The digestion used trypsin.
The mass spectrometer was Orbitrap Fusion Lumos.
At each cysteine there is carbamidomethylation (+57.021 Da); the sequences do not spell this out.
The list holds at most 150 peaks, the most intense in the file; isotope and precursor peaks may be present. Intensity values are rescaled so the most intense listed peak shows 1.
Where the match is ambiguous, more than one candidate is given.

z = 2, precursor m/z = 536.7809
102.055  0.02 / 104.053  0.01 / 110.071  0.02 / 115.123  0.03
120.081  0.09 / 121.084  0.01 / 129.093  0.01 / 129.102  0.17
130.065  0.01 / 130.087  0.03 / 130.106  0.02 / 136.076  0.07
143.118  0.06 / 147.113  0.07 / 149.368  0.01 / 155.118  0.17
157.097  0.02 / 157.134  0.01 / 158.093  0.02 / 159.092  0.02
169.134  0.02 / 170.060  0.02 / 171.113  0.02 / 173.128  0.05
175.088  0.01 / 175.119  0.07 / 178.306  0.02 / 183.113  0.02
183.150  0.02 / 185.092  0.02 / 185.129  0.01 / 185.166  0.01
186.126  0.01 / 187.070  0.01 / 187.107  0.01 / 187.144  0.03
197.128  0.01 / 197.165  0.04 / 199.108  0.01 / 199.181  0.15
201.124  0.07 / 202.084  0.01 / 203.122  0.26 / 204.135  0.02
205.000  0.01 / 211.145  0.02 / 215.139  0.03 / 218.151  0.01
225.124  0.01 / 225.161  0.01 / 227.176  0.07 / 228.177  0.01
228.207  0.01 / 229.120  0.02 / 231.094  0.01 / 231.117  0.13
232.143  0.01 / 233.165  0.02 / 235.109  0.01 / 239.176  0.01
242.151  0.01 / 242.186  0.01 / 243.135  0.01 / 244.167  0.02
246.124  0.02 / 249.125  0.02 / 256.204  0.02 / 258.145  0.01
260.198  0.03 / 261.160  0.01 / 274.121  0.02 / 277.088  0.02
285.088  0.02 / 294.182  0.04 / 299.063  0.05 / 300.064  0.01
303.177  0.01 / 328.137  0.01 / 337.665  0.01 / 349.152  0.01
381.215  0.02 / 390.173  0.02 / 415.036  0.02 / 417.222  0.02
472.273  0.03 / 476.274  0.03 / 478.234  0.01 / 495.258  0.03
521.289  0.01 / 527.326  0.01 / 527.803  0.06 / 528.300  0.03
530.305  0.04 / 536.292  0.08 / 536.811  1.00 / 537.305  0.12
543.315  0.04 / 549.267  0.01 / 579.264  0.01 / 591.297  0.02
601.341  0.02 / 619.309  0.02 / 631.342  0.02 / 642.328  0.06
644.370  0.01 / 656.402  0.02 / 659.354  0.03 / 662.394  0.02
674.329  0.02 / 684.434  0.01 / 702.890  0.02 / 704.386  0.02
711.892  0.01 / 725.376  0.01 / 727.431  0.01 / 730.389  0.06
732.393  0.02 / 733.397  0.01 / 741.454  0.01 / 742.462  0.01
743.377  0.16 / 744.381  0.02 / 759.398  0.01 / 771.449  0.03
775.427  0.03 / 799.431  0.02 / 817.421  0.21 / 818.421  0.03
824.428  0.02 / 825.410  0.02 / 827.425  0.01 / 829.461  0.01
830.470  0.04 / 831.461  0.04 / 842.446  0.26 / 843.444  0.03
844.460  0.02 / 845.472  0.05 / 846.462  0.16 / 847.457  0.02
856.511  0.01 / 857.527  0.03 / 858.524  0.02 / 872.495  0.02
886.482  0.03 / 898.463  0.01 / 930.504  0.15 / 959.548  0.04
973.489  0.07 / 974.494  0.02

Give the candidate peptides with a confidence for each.
VMVTFNSFK, 99%

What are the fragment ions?
Imm-M at 104.053, Imm-F at 120.081, Imm-F+i at 121.084, y1-H2O at 129.102, y1-NH3 at 130.087, y1-H2O+i at 130.106, y1 at 147.113, a2 at 203.122, b2 at 231.117, y2 at 294.182, int FNS at 349.152, y3 at 381.215, y4-NH3 at 478.234, y4 at 495.258, y5 at 642.328, b6-H2O at 674.329, y6 at 743.377, y6+i at 744.381, y7-H2O at 824.428, y7-NH3 at 825.410, y7 at 842.446, y7+i at 843.444, y8 at 973.489, y8+i at 974.494

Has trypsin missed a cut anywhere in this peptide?
Missed cleavages: none.